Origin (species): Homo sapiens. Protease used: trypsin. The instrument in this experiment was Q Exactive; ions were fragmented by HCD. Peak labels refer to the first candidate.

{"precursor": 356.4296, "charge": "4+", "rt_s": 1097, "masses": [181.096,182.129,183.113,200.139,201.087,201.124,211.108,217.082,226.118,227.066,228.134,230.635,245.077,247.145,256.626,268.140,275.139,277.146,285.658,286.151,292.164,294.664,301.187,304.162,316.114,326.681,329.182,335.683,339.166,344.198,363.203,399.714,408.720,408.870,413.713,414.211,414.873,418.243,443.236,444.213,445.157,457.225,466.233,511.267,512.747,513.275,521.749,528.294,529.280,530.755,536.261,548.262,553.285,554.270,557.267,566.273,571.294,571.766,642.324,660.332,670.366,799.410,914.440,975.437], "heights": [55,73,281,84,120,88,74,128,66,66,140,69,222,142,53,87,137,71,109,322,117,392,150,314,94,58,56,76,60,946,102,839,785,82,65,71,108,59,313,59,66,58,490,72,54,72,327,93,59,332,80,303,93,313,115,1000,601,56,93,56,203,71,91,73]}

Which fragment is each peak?
y2: 304.16
y3 2+: 230.64
y4 2+: 294.66
y5 2+: 344.20
y6 2+: 408.72
y7 2+: 466.23
y8 2+: 530.76
y9 2+: 566.27
b2: 292.16
b3: 363.20
y2-H2O: 286.15
y3-NH3: 443.24
y4-NH3: 571.29
y4-H2O 2+: 285.66
y5-NH3: 670.37
y5-NH3 2+: 335.68
y6-NH3: 799.41
y6-H2O 2+: 399.71
y7-NH3: 914.44
y7-H2O 2+: 457.23
y8-H2O 2+: 521.75
y9-H2O 2+: 557.27
b2-NH3: 275.14
int KA: 200.14
int AE: 201.09
int ED-CO: 217.08
int ED-H2O: 227.07
int VQ: 228.13
int ED: 245.08
int AED: 316.11
int KAE: 329.18
int QRE: 414.21
int AEDE: 445.16
int EVQR: 513.28

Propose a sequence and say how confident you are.
YKAEDEVQRER
How sure: 0.99
Not ruled out: none found

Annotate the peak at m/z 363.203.
The peak at m/z 363.203 is the ion b3, which here means the first 3 residues (YKA), charge 1+.

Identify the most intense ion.
m/z 566.273 is assigned as y9 2+, that is, the last 9 residues (AEDEVQRER), charge 2+.

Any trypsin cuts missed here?
2 in total, after K2 and R9.

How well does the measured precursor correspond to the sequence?
The calculated m/z equals 356.4298; accordingly, the error equals -0.4 ppm.